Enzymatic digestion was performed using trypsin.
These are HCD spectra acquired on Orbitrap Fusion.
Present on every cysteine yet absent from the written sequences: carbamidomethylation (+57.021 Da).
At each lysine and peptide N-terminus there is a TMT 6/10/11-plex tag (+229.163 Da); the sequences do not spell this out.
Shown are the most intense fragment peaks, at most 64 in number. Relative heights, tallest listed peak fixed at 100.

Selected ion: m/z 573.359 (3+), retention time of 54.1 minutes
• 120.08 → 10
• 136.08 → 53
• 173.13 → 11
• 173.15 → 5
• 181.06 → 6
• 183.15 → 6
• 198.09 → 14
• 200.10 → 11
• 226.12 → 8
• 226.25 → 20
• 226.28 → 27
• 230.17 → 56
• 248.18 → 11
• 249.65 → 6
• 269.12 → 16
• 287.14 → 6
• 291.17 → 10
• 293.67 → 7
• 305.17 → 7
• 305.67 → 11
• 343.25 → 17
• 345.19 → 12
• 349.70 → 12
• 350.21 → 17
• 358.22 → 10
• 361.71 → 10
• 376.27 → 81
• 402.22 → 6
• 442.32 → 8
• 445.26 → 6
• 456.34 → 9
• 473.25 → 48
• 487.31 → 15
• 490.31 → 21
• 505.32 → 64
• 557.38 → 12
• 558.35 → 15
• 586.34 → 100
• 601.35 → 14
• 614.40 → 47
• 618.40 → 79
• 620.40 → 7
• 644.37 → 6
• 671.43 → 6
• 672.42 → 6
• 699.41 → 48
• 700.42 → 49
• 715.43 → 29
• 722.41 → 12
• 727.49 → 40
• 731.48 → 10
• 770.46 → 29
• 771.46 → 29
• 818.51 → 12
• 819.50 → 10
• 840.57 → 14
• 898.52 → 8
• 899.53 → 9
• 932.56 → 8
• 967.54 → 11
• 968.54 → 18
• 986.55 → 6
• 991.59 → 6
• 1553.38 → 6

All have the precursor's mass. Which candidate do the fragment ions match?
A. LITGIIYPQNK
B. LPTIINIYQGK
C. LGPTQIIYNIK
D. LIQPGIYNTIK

Result: A, LITGIIYPQNK. Matched b and y ions per candidate: 11 for A, 2 for B, 2 for C and 3 for D.

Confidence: 99%
Ions assigned: 136.08 (imm Y), 230.17 (tag ion), 343.25 (b1), 349.70 (y4-NH3++), 358.22 (y4++), 376.27 (y1), 456.34 (b2), 490.31 (y2), 557.38 (b3), 601.35 (y3-NH3), 614.40 (b4), 715.43 (y4), 727.49 (b5), 840.57 (b6), 991.59 (y6)